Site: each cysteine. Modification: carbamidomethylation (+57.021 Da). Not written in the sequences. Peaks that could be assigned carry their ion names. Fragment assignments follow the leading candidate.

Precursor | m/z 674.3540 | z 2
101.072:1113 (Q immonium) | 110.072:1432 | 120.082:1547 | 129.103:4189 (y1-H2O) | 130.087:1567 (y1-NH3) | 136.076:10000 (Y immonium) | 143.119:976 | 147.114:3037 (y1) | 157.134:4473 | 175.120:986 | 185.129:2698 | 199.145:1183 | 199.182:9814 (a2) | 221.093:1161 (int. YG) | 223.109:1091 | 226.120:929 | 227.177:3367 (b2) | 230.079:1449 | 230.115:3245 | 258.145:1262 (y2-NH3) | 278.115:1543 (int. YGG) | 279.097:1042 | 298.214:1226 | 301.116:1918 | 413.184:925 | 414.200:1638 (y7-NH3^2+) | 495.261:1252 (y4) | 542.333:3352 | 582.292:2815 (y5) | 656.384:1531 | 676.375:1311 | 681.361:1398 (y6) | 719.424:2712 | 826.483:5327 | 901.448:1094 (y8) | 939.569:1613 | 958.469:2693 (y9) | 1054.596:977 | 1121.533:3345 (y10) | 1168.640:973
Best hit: LIYGGYVSGYQK
Probability correct: 99%
Runners-up: n/a
Modified residues: none; Calculated mass: 1346.6871 Da; Bonds covered: 7 of 11; Protein match: Altered inheritance of mitochondria protein 24, mitochondrial (AIM24, Q59L25); Precursor neutral mass: 1346.693 Da; Order not shown by the fragments: G5-Y6, G9-Q11

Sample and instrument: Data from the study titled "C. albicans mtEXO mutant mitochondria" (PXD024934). The biological source of the sample is Candida albicans. Recorded for this sample: material: isolated mitochondria; extract: FASP trypsin digest. The sample was digested using trypsin. Spectra were recorded on LTQ Orbitrap Elite using HCD fragmentation.